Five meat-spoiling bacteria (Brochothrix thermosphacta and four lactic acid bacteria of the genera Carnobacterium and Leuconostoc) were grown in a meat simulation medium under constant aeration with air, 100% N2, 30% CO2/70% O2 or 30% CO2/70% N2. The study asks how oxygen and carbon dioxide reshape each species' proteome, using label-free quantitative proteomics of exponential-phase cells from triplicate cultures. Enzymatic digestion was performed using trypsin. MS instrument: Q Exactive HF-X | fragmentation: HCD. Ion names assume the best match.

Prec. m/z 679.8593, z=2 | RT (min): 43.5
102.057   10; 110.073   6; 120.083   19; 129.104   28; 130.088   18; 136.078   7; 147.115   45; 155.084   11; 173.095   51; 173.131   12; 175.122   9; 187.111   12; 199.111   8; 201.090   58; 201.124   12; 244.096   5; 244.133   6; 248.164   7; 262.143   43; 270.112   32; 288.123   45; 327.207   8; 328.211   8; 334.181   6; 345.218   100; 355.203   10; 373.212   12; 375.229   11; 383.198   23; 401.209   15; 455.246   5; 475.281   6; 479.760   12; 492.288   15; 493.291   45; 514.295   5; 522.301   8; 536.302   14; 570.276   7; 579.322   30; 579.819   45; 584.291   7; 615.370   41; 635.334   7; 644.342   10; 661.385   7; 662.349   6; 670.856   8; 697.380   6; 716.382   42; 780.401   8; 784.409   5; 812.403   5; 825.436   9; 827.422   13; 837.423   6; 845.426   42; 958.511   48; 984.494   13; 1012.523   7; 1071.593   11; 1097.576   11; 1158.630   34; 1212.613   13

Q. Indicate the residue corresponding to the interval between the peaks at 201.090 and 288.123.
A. The match is serine (S): gap 87.033, residue mass 87.032.

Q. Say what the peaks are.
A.
147.12 y1+ +K
262.14 y2+ +D
375.23 y3+ +I
522.30 y4+ +F
579.32 y5+ +G
716.38 y6+ +H
845.43 y7+ +E
958.51 y8+ +L
479.76 y8++
1071.59 y9+ +L
536.30 y9++
1158.63 y10+ +S
579.82 y10++
644.34 y11++ +E
201.09 b2+ +AE
288.12 b3+ +S
401.21 b4+ +L
514.30 b5+ +L
780.40 b7+ +EH
837.42 b8+ +G
984.49 b9+ +F
1097.58 b10+ +I
1212.61 b11+ +D
129.10 y1-H2O+
130.09 y1-NH3+
244.13 y2-H2O+
827.42 y7-H2O+
635.33 y11-H2O++
270.11 b3-H2O+
383.20 b4-H2O+
173.10 a2+
373.21 a4+
670.86 precursor-H2O++
455.25 HGFI internal
102.06 imm. E
110.07 imm. H
120.08 imm. F

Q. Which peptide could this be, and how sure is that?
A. AESLLEHGFIDK 99%